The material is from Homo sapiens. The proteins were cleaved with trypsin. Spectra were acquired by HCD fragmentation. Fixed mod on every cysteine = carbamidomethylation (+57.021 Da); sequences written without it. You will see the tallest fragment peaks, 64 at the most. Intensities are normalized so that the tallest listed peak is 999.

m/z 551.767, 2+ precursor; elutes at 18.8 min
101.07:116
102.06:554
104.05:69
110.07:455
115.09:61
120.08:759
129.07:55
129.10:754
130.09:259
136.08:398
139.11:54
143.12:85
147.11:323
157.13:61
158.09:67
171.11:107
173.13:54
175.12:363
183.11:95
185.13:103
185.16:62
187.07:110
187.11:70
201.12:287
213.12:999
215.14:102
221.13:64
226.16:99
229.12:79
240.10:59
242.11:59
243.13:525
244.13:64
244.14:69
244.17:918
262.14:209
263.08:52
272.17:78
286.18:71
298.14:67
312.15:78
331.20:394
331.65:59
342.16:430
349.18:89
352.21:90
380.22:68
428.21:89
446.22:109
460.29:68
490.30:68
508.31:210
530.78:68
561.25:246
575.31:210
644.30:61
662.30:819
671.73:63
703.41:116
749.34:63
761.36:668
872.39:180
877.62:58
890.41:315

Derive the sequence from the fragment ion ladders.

The neutral mass calculated from the precursor m/z 551.767 and charge 2+ is 1101.519 Da.

y series, reading in from the C-terminus, initial value water plus a proton (19.018):
y1 147.11: +128.09 = K
y2 244.17: +97.06 = P
y3 331.20: +87.03 = S
y4 446.22: +115.02 = D
y5 561.25: +115.03 = D
y6 662.30: +101.05 = T
y7 761.36: +99.06 = V
y8 890.41: +129.05 = E
Difference between MH+ and the last y ion: 212.12 = unidentified residues

b ions read from the N-terminal end; the starting point is a proton (1.007):
b ion 213.12: +212.11 = unidentified residues
b ion 342.16: +129.04 = E

Putting the steps together: <gap 212.11>EVTDDSPK. This is not a full sequence.

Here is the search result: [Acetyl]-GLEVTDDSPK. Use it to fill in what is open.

[Acetyl]-GL accounts for the 212.11 gap (calc. 212.116).
Calculated mass 1101.519 Da; observed 1101.519 Da.

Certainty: 99%
Explained peaks:
- 102.06: imm(E)
- 129.10: y1-18
- 130.09: y1-17
- 147.11: y1
- 173.13: int. VT-28
- 183.11: int. VT-18
- 185.13: a2
- 201.12: int. VT
- 213.12: b2
- 215.14: int. LE-28
- 226.16: y2-18
- 229.12: int. EV
- 243.13: int. LE
- 244.17: y2
- 331.20: y3
- 331.65: y6^2+
- 342.16: b3
- 428.21: y4-18
- 446.22: y4
- 561.25: y5
- 662.30: y6
- 761.36: y7
- 872.39: y8-18
- 890.41: y8